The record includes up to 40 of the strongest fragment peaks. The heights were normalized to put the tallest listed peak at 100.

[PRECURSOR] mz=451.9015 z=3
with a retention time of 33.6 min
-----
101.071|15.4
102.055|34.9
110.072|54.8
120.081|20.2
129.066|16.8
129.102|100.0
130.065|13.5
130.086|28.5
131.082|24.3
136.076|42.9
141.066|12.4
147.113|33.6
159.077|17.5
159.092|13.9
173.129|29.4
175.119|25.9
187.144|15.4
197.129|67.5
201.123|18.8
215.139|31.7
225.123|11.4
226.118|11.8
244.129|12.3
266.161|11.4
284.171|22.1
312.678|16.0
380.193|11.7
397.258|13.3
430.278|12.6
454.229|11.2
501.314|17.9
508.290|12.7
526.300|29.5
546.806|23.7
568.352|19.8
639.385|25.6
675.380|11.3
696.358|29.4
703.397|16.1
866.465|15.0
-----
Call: LSADTYEDLKAK - 90%
Modifications: none; Molecular formula: C59H96N14O22; Mass error: +0.2 ppm; Bonds covered: 4 of 11; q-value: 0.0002; Observed mass: 1352.683 Da
Peak labels: 147.113 y1, 703.397 y6, 866.465 y7, 201.123 b2, 129.102 y1-H2O, 130.086 y1-NH3, 173.129 a2, 102.055 imm. E, 136.076 imm. Y

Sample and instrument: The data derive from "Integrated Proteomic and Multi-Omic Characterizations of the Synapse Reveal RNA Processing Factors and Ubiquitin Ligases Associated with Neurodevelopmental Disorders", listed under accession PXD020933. Species listed for the study: Homo sapiens and Mus musculus. Sample details: strain: hiPSC-derived induced neurons; material: induced neurons; time: 3 weeks; extract: postsynaptic density fraction. Protein cleavage by trypsin. The fragmentation method was HCD, and the measurements were made on Q Exactive.